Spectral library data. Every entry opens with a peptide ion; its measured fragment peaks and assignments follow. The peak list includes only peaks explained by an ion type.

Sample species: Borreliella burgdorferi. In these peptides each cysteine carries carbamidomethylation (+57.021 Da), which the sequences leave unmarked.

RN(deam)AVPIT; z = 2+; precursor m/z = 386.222
442.24	1.00 "b4"
70.07	0.49 "Imm-P"
120.07	0.28 "y1"
272.14	0.22 "b2"
624.38	0.20 "a6"
86.10	0.15 "Imm-L/I"
414.25	0.13 "a4"
343.17	0.12 "b3"
72.08	0.09 "Imm-V"
74.06	0.09 "Imm-T"
102.06	0.08 "y1-H2O"
183.15	0.08 "int. PI-CO"
652.38	0.08 "b6"
255.11	0.05 "b2-NH3"
211.14	0.03 "int. PI"
312.19	0.03 "y3-H2O"
539.30	0.03 "b5"
315.18	0.03 "a3"
215.14	0.02 "y2-H2O"
326.15	0.01 "b3-NH3"
270.15	0.01 "b5^2"
330.20	0.01 "y3"
112.09	0.01 "Imm-R-NH3"
Estimated probability: 0.99